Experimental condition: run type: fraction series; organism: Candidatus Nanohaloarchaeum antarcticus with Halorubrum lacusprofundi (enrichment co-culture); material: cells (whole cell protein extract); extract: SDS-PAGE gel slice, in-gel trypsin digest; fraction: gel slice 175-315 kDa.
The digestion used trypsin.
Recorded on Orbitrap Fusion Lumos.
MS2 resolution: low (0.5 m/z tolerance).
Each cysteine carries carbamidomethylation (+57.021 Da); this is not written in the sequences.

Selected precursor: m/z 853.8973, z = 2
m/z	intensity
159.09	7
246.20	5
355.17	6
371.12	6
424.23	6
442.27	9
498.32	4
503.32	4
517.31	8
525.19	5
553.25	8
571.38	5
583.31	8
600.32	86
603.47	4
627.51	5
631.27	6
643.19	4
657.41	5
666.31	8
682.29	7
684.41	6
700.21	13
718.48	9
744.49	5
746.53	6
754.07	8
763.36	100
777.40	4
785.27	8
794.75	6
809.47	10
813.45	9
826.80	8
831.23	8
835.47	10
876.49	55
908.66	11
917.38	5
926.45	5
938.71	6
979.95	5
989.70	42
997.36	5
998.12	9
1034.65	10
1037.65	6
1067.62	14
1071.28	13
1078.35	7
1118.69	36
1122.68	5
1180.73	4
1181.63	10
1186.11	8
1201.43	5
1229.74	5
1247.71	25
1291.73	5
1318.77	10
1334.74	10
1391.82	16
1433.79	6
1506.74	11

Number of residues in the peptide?
Length: 15 residues.

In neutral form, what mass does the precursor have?
M = (m/z − 1.00728) × 2 = 1705.780 Da.

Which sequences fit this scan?
EADGSEELLYPQEAR
Confidence: confident

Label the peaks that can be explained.
- y2 +AR, 246.20
- y4 +QE, 503.32
- y5 +P, 600.32
- y6 +Y, 763.36
- y7 +L, 876.49
- y8 +L, 989.70
- y9 +E, 1118.69
- y10 +E, 1247.71
- y11 +S, 1334.74
- y12 +G, 1391.82
- y13 +D, 1506.74
- y13²⁺, 754.07
- b7, 718.48
- b8 +L, 831.23
- y5-NH3, 583.31
- y6-NH3, 746.53
- y10-H2O, 1229.74
- b4-H2O, 355.17
- b5-H2O, 442.27
- b6-H2O, 571.38
- b7-H2O, 700.21
- b8-H2O, 813.45
- b9-H2O, 926.45
- a13, 1433.79